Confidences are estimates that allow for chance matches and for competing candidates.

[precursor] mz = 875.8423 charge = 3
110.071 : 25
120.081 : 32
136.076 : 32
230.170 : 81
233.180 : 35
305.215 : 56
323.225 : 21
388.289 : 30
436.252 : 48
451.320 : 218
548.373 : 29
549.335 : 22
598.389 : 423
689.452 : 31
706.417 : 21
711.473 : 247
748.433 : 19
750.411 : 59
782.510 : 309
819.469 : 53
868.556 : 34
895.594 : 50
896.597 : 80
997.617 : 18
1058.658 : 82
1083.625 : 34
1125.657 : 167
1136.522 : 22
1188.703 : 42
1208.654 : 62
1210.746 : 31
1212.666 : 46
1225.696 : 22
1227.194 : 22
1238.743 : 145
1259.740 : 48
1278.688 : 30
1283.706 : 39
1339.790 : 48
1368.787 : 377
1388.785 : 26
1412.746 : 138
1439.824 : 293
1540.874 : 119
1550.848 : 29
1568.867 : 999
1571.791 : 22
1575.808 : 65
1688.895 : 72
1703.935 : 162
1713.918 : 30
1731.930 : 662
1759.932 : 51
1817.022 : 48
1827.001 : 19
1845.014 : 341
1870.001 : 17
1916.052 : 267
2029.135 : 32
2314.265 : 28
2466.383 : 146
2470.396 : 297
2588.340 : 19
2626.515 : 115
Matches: {"(+304.21)-MK(+304.21)QELEAEYLAIFK(+304.21)": "99%"}
Modifications: a TMTpro tag on the N-terminus, a TMTpro tag on K2 and a TMTpro tag on K14 | Formula: C103[13C]21H200N20[15N]6O32S | Calculated mass: 2624.5069 Da | Precursor mass error: -0.7 ppm | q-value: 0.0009 | Neutral mass: 2624.505 Da
Fragment matches:
* 451.320 = y1
* 598.389 = y2
* 711.473 = y3
* 782.510 = y4
* 895.594 = y5
* 1058.658 = y6
* 436.252 = b1
* 868.556 = b2
* 1125.657 = b4
* 1238.743 = b5
* 1550.848 = b8-NH3
* 1827.001 = b10-NH3
* 1210.746 = a5
* 120.081 = imm(F)
* 136.076 = imm(Y)
* 305.215 = tag ion

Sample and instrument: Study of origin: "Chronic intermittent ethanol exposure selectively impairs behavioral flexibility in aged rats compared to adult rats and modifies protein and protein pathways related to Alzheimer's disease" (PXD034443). The sample analysed here came from Rattus norvegicus. Recorded for this sample: material: hippocampus; time: young adult (8 weeks old at start); tmt mix: ethanol gavage and water gavage rats; fraction: 10. Cleaved with trypsin. Data acquired on Q Exactive HF.